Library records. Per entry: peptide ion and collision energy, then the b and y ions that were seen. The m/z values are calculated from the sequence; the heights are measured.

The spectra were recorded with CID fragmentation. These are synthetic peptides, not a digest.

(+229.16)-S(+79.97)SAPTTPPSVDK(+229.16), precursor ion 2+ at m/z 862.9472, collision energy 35
- 376.276/51 <y1>
- 397.169/8 <b1>
- 436.258/2 <y6²⁺>
- 484.201/3 <b2>
- 491.303/9 <y2>
- 537.306/11 <y8²⁺>
- 555.238/39 <b3>
- 585.832/2 <y9²⁺>
- 590.371/4 <y3>
- 677.403/7 <y4>
- 753.338/4 <b5>
- 774.456/14 <y5>
- 854.386/6 <b6>
- 871.509/100 <y6>
- 972.556/17 <y7>
- 1073.604/3 <y8>
- 1135.523/1 <b9>
- 1170.657/82 <y9>
- 1234.592/2 <b10>
- 1241.694/7 <y10>
- 1328.726/12 <y11>
- 1349.619/16 <b11>

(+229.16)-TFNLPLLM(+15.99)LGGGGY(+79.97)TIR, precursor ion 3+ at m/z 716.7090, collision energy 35
- 288.203/3 <y2>
- 389.251/10 <y3>
- 402.176/9 <y7²⁺>
- 430.687/1 <y8²⁺>
- 478.286/2 <b2>
- 487.229/20 <y9²⁺>
- 560.746/13 <y10²⁺>
- 592.329/4 <b3>
- 617.289/16 <y11²⁺>
- 632.280/14 <y4>
- 673.831/78 <y12²⁺>
- 689.302/42 <y5>
- 705.413/40 <b4>
- 722.357/1 <y13²⁺>
- 746.323/46 <y6>
- 802.466/3 <b5>
- 803.345/63 <y7>
- 860.366/100 <y8>
- 915.550/33 <b6>
- 973.450/21 <y9>
- 1028.634/26 <b7>
- 1120.486/8 <y10>
- 1175.670/16 <b8>
- 1233.570/1 <y11>
- 1288.754/1 <b9>

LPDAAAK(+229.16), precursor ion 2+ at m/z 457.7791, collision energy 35
- 211.144/5 <b2>
- 326.171/11 <b3>
- 352.711/1 <y5²⁺>
- 376.276/39 <y1>
- 397.208/16 <b4>
- 401.237/100 <y6²⁺>
- 447.313/70 <y2>
- 468.245/11 <b5>
- 518.350/50 <y3>
- 539.282/11 <b6>
- 589.387/22 <y4>
- 704.414/28 <y5>
- 801.467/2 <y6>

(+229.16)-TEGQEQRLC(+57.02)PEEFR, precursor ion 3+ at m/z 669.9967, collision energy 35
- 322.187/30 <y2>
- 331.218/2 <b1>
- 451.230/5 <y3>
- 460.260/7 <b2>
- 517.282/2 <b3>
- 529.775/6 <b7²⁺>
- 580.273/1 <y4>
- 586.317/3 <b8²⁺>
- 617.803/49 <y9²⁺>
- 645.341/7 <b4>
- 677.325/6 <y5>
- 746.354/4 <y11²⁺>
- 774.383/32 <b5>
- 779.380/27 <b11²⁺>
- 837.356/5 <y6>
- 839.386/3 <y13²⁺>
- 843.901/100 <b12²⁺>
- 902.442/2 <b6>
- 917.436/13 <b13²⁺>
- 950.440/4 <y7>

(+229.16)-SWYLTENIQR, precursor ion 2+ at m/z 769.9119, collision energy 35
- 303.178/6 <y2>
- 317.202/33 <b1>
- 416.262/3 <y3>
- 503.282/53 <b2>
- 530.305/100 <y4>
- 611.814/6 <y9²⁺>
- 659.347/22 <y5>
- 666.345/71 <b3>
- 760.395/95 <y6>
- 779.429/35 <b4>
- 873.479/55 <y7>
- 880.477/45 <b5>
- 1009.519/72 <b6>
- 1036.542/62 <y8>
- 1123.562/45 <b7>
- 1222.621/55 <y9>
- 1236.646/35 <b8>
- 1364.705/60 <b9>

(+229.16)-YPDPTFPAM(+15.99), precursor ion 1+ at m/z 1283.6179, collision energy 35
- 393.234/5 <b1>
- 481.212/2 <y4>
- 605.313/100 <b3>
- 679.312/9 <y6>
- 803.414/9 <b5>
- 891.392/17 <y8>
- 950.482/55 <b6>
- 1047.535/2 <b7>
- 1118.572/15 <b8>

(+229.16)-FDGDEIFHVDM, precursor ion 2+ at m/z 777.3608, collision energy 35
- 492.266/10 <b2>
- 501.213/10 <y4>
- 595.788/95 <b8²⁺>
- 645.322/38 <b9²⁺>
- 648.281/9 <y5>
- 664.314/15 <b4>
- 702.835/100 <b10²⁺>
- 761.365/2 <y6>
- 793.357/14 <b5>
- 890.408/5 <y7>
- 906.441/35 <b6>
- 1053.509/84 <b7>
- 1062.456/5 <y9>
- 1190.568/4 <b8>

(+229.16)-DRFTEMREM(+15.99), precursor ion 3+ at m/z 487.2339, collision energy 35
- 251.153/33 <b2²⁺>
- 345.197/67 <b1>
- 439.732/67 <b5²⁺>
- 451.197/67 <y3>
- 505.252/33 <b6²⁺>
- 558.252/100 <y8²⁺>
- 582.237/67 <y4>
- 647.824/67 <b8²⁺>
- 648.367/33 <b3>

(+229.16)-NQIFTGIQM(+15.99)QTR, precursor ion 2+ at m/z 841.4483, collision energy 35
- 276.167/2 <y2>
- 344.213/33 <b1>
- 404.225/6 <y3>
- 472.272/87 <b2>
- 551.261/6 <y4>
- 585.356/100 <b3>
- 679.319/15 <y5>
- 732.424/75 <b4>
- 792.403/11 <y6>
- 833.472/17 <b5>
- 849.425/10 <y7>
- 890.493/34 <b6>
- 950.472/31 <y8>
- 1003.577/61 <b7>
- 1097.541/75 <y9>
- 1131.636/47 <b8>
- 1210.625/25 <y10>
- 1278.671/8 <b9>
- 1338.683/16 <y11>
- 1406.730/5 <b10>
- 1507.778/8 <b11>

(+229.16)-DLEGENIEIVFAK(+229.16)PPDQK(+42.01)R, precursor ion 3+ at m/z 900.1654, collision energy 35
- 343.185/1 <y5²⁺>
- 345.197/7 <b1>
- 458.281/4 <b2>
- 473.283/25 <y3>
- 570.340/8 <y7²⁺>
- 587.324/12 <b3>
- 588.310/10 <y4>
- 605.859/2 <y8²⁺>
- 644.345/3 <b4>
- 679.393/13 <y9²⁺>
- 685.363/4 <y5>
- 728.927/7 <y10²⁺>
- 773.388/10 <b5>
- 782.416/75 <y6>
- 785.469/16 <y11²⁺>
- 849.991/3 <y12²⁺>
- 887.431/10 <b6>
- 959.040/100 <b13²⁺>
- 963.554/4 <y14²⁺>
- 1000.515/7 <b7>
- 1007.567/3 <b14²⁺>
- 1056.586/8 <y16²⁺>
- 1121.107/1 <y17²⁺>
- 1129.557/16 <b8>
- 1139.673/9 <y7>
- 1210.711/8 <y8>
- 1242.641/8 <b9>
- 1262.689/4 <b18²⁺>
- 1341.710/7 <b10>
- 1357.779/7 <y9>
- 1456.847/2 <y10>
- 1488.778/2 <b11>
- 1559.815/3 <b12>

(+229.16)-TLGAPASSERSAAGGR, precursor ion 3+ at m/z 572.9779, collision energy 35
- 175.119/8 <y1>
- 232.140/2 <y2>
- 259.638/2 <y6²⁺>
- 289.162/8 <y3>
- 331.218/25 <b1>
- 337.688/49 <y7²⁺>
- 360.199/15 <y4>
- 402.210/6 <y8²⁺>
- 431.236/20 <y5>
- 444.302/20 <b2>
- 445.726/5 <y9²⁺>
- 489.242/7 <y10²⁺>
- 501.323/100 <b3>
- 518.268/53 <y6>
- 524.760/2 <y11²⁺>
- 572.361/2 <b4>
- 600.333/30 <b10²⁺>
- 608.805/13 <y13²⁺>
- 637.316/63 <y14²⁺>
- 643.849/5 <b11²⁺>
- 669.413/4 <b5>
- 674.369/4 <y7>
- 679.367/20 <b12²⁺>
- 693.858/82 <y15²⁺>
- 714.886/31 <b13²⁺>
- 740.450/32 <b6>
- 743.397/16 <b14²⁺>
- 771.907/85 <b15²⁺>
- 803.412/2 <y8>
- 827.482/11 <b7>
- 914.514/6 <b8>
- 1043.557/15 <b9>
- 1145.566/2 <y12>

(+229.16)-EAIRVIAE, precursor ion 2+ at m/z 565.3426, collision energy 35
- 219.098/13 <y2>
- 332.182/3 <y3>
- 350.221/63 <b4²⁺>
- 359.213/32 <b1>
- 386.240/11 <y7²⁺>
- 399.755/25 <b5²⁺>
- 430.250/21 <b2>
- 431.250/5 <y4>
- 456.297/62 <b6²⁺>
- 491.816/100 <b7²⁺>
- 543.334/75 <b3>
- 587.351/8 <y5>
- 699.435/3 <b4>
- 700.435/14 <y6>
- 771.472/42 <y7>
- 798.503/3 <b5>
- 911.588/9 <b6>
- 982.625/3 <b7>

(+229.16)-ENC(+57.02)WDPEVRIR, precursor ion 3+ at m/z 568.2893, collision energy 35
- 175.119/2 <y1>
- 272.190/19 <y4²⁺>
- 288.203/1 <y2>
- 359.213/1 <b1>
- 385.238/100 <y6²⁺>
- 543.373/2 <y4>
- 633.286/3 <b3>
- 672.415/2 <y5>
- 708.332/4 <b9²⁺>
- 764.874/2 <b10²⁺>
- 769.468/2 <y6>
- 934.393/48 <b5>
- 1160.488/1 <b7>